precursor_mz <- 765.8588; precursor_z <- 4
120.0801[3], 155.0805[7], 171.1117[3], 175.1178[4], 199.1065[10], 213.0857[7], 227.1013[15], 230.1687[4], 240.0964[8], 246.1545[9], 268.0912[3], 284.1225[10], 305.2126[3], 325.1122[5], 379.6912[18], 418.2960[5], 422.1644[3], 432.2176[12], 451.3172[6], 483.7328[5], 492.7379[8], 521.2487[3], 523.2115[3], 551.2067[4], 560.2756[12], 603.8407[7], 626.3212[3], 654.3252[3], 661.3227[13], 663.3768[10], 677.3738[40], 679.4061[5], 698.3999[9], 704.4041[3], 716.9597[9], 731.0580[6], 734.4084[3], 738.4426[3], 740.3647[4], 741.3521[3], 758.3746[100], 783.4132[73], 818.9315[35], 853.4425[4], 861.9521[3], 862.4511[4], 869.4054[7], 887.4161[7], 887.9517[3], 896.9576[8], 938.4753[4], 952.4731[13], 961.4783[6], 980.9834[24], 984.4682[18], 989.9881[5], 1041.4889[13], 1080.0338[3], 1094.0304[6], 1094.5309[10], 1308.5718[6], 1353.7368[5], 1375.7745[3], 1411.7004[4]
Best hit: (+304.21)-IVERPYSGFPDAS(+79.97)SEGPEPTQGEAR
Match confidence: 0.55
Runners-up: (+304.21)-IVERPYSGFPDASS(+79.97)EGPEPTQGEAR (0.45)
The site of the modification is ambiguous.
Observed mass: 3059.406 Da
Peak annotations for the first candidate: y7 (758.3746), b11++ (783.4132), b9++ (677.3738), b12++ (818.9315), y9 (984.4682), y7++ (379.6912), PE internal (227.1013), y10 (1041.4889), y6 (661.3227), y5 (560.2756), y4 (432.2176), PDA internal (284.1225), PT internal (199.1065), y2 (246.1545), b14-H3PO4++ (896.9576), y9++ (492.7379), y8 (887.4161), y8-H2O (869.4054), PD internal (213.0857), GP internal (155.0805), b8++ (603.8407), b15-H3PO4++ (961.4783), b9 (1353.7368), b1 (418.2960), b16-H3PO4++ (989.9881), y9-H2O++ (483.7328), y1 (175.1178), y7-H2O (740.3647), b13-H3PO4++ (853.4425), y7-NH3 (741.3521), y10++ (521.2487), PT-CO internal (171.1117), immonium F (120.0801), whole tag (305.2126)

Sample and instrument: Experimental condition: fraction: 6. Digestion: trypsin. How were the ions fragmented? By HCD.